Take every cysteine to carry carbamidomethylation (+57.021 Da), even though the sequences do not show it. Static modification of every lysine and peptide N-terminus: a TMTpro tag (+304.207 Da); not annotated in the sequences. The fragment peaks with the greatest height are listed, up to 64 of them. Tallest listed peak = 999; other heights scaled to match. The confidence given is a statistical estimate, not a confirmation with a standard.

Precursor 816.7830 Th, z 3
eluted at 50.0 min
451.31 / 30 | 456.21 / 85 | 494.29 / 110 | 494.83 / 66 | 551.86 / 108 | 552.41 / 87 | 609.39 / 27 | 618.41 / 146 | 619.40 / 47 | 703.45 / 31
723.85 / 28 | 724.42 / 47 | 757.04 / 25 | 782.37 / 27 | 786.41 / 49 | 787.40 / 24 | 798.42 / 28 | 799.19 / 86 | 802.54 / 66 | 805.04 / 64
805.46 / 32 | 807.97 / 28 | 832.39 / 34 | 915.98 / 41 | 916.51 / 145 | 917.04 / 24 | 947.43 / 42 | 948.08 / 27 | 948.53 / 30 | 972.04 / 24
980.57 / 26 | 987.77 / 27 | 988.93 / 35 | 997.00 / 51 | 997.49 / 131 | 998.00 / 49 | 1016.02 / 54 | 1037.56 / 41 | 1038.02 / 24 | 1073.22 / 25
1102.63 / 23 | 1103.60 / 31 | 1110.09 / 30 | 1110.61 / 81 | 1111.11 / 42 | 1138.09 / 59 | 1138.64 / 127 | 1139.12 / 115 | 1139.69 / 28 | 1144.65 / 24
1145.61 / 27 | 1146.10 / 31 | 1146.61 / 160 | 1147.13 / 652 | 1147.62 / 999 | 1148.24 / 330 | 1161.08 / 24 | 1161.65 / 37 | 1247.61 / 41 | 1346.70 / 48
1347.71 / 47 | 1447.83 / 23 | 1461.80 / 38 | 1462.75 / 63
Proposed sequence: NAQPTSVTQDDKVPSPR (prob. 99%)
Calculated mass: 2447.3265 Da
Precursor error: +0.3 ppm
Share of listed intensity explained: 20%
Bonds covered: 6 of 16
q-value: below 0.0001
Neutral mass: 2447.327 Da
Fragment matches: 618.41 = b3, 997.49 = b13++, 494.29 = y6++, 551.86 = y7++, 552.41 = b8++, 456.21 = y4, 1346.70 = b10, 619.40 = b3 13C, 1347.71 = b10 13C, 915.98 = y14++, 1461.80 = b11, 1103.60 = b8, 798.42 = b5-H2O, 987.77 = y6, 609.39 = y8++, 1102.63 = y7

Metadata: Origin (species): Streptomyces formicae. Sample conditions: material: whole-cell biomass; medium: SFM agar; time: 5 days growth. The digestion used trypsin. For these measurements the instrument was Orbitrap Eclipse and fragmentation was done by CID. Fragment m/z values are accurate only to about 0.5.